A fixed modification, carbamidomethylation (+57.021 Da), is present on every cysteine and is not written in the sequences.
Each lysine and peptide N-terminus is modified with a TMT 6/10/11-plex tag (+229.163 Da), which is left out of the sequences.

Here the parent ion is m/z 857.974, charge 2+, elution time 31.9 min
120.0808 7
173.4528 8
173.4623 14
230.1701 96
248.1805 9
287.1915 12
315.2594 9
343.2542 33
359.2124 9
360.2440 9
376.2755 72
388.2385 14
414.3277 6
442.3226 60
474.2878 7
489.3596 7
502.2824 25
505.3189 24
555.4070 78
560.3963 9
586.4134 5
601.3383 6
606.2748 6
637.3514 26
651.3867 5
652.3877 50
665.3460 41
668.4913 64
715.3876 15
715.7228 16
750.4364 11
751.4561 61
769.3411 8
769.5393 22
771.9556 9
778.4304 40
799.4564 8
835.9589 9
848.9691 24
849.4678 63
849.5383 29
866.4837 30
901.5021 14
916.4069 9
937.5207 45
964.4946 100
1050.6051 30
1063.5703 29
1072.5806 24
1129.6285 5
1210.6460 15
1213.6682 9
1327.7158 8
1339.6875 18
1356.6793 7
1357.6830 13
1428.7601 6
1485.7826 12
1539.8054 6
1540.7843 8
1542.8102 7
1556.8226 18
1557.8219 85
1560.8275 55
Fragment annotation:
y1 +K: 376.28
y2 +E: 505.32
y3 +F: 652.39
y4 +V: 751.46
y5 +D: 866.48
y6 +A: 937.52
y7 +L: 1050.61
y8 +Y: 1213.67
y9 +N: 1327.72
y10 +T: 1428.76
b1 +G: 287.19
b2 +T: 388.24
b3 +N: 502.28
b4 +Y: 665.35
b5 +L: 778.43
b6 +A: 849.47
b7 +D: 964.49
b8 +V: 1063.57
a2: 360.24
a3: 474.29
a4: 637.35
a5: 750.44
p-H2O^2+: 848.97
imm(F): 120.08
intact tag: 230.17
Sequence: GTNYLADVFEK [almost certain, 99%]
PTMs: only the fixed ones
Elemental formula: C73[13C]8H125N15[15N]2O23
Intensity explained: 53%
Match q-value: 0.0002
Protein match: Protein S100-A7 (S100A7, P31151)
Organism: Homo sapiens
Observed mass: 1713.933 Da

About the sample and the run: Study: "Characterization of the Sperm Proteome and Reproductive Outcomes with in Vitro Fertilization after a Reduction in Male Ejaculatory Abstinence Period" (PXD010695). The sample was obtained from Homo sapiens. The study asks why semen from a short ejaculatory abstinence gives better sperm quality and IVF outcomes. Normal men gave a semen sample after 3–7 days of abstinence and a second one after 1–3 hours, and sperm proteomes and protein lysine modifications were compared between the two abstinence periods. Cleaved with trypsin. Instrument and fragmentation method: Orbitrap Fusion, HCD.